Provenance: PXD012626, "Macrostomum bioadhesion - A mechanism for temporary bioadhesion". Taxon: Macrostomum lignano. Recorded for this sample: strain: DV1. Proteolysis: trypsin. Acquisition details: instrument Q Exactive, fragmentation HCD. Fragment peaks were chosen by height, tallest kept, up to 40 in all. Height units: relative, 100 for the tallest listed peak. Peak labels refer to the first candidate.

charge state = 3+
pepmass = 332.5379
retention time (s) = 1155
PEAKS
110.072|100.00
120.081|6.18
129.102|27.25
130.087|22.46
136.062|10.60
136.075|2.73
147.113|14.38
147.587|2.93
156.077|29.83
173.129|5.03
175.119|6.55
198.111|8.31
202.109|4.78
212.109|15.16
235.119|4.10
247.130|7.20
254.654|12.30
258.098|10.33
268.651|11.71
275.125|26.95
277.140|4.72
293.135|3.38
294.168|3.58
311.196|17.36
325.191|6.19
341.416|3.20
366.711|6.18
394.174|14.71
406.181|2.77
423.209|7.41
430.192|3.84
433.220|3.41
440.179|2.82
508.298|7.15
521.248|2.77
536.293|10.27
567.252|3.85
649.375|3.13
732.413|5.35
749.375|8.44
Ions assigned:
mz,ion
147.113,y1
294.168,b2
147.587,b2 2+
423.209,b3
212.109,b3 2+
536.293,b4
268.651,b4 2+
649.375,b5
325.191,b5 2+
129.102,y1-H2O
130.087,y1-NH3
277.140,b2-NH3
406.181,b3-NH3
732.413,b6-H2O
366.711,b6-H2O 2+
508.298,a4
110.072,immonium H
ID: HREIITVK - 0.95
Elemental formula: C44H78N14O12 | Error: -0.5 ppm | Intensity explained: 56% | Cleavages seen: 5 of 7 | Peptide ends: one end was not made by the enzyme | Residues the ladder does not order: H1-R2, T6-V7